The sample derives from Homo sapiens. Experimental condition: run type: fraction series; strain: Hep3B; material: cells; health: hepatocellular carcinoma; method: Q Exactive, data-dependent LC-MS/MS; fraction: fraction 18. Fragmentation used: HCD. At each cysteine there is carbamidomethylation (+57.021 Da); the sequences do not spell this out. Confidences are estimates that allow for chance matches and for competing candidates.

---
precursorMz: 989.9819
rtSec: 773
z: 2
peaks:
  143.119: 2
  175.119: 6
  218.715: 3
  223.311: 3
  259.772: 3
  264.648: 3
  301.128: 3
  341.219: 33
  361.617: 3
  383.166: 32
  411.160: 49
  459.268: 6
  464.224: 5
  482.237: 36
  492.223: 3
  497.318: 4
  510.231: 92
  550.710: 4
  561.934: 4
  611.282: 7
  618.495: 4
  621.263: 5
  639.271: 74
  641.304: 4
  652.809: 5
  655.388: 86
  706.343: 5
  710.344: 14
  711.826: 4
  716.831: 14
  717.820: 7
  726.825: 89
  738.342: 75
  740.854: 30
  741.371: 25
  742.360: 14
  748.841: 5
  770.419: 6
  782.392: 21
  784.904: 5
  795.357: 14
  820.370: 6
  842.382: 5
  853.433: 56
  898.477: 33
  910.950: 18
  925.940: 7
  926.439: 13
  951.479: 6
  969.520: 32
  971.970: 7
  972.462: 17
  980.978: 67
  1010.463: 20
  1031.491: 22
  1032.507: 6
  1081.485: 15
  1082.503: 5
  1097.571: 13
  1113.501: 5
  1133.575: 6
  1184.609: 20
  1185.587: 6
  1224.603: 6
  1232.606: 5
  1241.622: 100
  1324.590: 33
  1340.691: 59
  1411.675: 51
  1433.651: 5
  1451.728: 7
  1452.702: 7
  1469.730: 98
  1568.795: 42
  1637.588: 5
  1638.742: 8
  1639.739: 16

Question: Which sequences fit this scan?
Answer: GTDHVEVGSQAGADGTRPPK
Estimated confidence: 99%

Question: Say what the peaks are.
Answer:
  341.22 y3
  383.17 a4
  411.16 b4
  482.24 a5
  492.22 b5-H2O
  497.32 y4
  510.23 b5
  611.28 a6
  621.26 b6-H2O
  639.27 b6
  655.39 y6
  710.34 a7
  738.34 b7
  770.42 y7
  784.90 y16++
  795.36 b8
  853.43 y17++
  898.48 y9
  910.95 y18++
  969.52 y10
  980.98 precursor-H2O++
  1010.46 b10
  1081.49 b11
  1097.57 y11
  1184.61 y12
  1224.60 y13-NH3
  1241.62 y13
  1324.59 b14
  1340.69 y14
  1451.73 y15-H2O
  1452.70 y15-NH3
  1469.73 y15
  1568.80 y16
  1638.74 b17

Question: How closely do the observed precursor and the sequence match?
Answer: m/z calculated: 989.9825. Resulting error: -0.6 ppm.

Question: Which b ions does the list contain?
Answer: b4, b5, b6, b7, b8, b10, b11, b14 and b17.

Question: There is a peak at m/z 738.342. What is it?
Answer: Peak at m/z 738.342, assigned b7: the first 7 residues (GTDHVEV), charge 1+.